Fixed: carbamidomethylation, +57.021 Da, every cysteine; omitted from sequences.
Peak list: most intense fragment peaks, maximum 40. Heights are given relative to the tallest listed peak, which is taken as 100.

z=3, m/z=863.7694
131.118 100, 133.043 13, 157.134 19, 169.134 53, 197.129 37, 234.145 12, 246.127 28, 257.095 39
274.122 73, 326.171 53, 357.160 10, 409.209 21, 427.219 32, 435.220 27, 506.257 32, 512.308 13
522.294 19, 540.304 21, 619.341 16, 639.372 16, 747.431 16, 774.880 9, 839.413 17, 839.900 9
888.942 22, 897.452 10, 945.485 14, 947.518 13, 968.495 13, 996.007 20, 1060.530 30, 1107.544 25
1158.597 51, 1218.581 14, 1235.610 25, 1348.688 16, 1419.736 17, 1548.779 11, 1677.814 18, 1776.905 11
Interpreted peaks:
234.15 y2
435.22 y4
506.26 y5
619.34 y6
747.43 y7
947.52 y9
1107.54 y10
1235.61 y11
1348.69 y12
1419.74 y13
1548.78 y14
774.88 y14++
1677.81 y15
839.41 y15++
888.94 y16++
945.49 y17++
996.01 y18++
1060.53 y19++
1158.60 y21++
274.12 b2
1218.58 y11-NH3
246.13 a2
169.13 int(PV-CO)
197.13 int(PV)
326.17 int(PVE)
357.16 int(CPV)
427.22 int(PVET)
540.30 int(PVETL)
639.37 int(PVETLV)
133.04 imm(C(cam))
Putative peptide: ICPVETLVEEAIQCAEKIASNSK (prob. 99%)
Matched intensity: 74%
Bonds covered: 17 of 22
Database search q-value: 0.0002
Protein match: Enoyl-CoA hydratase, mitochondrial (ECHS1, P30084)
Location: 212-234
Taxon: Homo sapiens
Measured neutral mass: 2588.286 Da
Residues whose order the peaks leave open: I1-C2, P3-V4, A15-E16, S20-N21, S22-K23

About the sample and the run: The sample analysed here came from Homo sapiens. Sample details: run type: fraction series; material: kidney cortex biopsy, pooled; fraction: gel slice 19. Proteins were cut into peptides with trypsin. Instrument | Q Exactive HF.